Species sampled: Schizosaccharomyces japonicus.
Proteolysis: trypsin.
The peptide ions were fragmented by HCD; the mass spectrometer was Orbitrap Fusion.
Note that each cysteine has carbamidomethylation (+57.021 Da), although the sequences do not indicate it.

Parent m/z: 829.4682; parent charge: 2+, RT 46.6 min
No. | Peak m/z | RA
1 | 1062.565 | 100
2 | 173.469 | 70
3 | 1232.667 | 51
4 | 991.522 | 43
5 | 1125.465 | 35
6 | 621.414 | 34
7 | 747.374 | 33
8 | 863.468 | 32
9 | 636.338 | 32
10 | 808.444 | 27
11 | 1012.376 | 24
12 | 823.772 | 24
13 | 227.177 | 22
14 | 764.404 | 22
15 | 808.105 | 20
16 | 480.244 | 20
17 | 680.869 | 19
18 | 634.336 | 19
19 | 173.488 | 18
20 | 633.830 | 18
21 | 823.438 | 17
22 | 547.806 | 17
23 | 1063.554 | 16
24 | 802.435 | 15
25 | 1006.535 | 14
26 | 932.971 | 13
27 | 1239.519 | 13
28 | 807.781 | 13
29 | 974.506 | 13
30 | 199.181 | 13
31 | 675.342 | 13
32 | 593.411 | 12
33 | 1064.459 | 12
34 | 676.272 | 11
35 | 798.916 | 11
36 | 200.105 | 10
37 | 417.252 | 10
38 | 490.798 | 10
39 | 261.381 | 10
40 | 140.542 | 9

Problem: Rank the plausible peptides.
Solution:
* ILAQGLAQVQGVDFAK, 0.99

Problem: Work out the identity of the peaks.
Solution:
1062.57: y10
1232.67: y12
991.52: y9
747.37: y7-NH3
863.47: y8
636.34: y6
227.18: b2
764.40: y7
480.24: y4
680.87: y13++
974.51: y9-NH3
199.18: a2
200.11: int(AQ)

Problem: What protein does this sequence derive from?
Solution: 6-phosphogluconolactonase (pgl1, B6JZ01), residues 46 to 61.